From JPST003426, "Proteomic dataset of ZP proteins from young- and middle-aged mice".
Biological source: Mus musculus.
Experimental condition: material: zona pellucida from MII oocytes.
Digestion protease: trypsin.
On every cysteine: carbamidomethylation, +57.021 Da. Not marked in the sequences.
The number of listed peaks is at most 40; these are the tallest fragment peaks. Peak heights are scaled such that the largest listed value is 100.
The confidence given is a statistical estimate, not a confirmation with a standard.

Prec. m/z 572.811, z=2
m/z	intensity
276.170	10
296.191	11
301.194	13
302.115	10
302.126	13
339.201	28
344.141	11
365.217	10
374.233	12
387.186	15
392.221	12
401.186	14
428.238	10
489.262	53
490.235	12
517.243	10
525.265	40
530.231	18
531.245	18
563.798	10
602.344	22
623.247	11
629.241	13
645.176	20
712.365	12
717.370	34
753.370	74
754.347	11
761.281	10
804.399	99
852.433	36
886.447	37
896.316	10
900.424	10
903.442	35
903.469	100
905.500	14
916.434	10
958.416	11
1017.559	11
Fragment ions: 374.233 = y3, 489.262 = y4, 602.344 = y5, 717.370 = y6, 804.399 = y7, 903.469 = y8, 886.447 = y8-NH3, 525.265 = b5-H2O, 753.370 = b7-H2O, 754.347 = b7-NH3, 852.433 = b8-H2O, 563.798 = precursor-H2O^2, 344.141 = internal DID
Matches:
1. QLVSDIDVQK (confidence 99%)
Elemental formula: C49H85N13O18; Calculated mass: 1143.6136 Da; Intensity explained: 59%; Protein: Zona pellucida sperm-binding protein 1 (Zp1, Q62005); Observed mass: 1143.607 Da; Specificity: one end was not made by the enzyme; Order not shown by the fragments: Q1-L2, V8-K10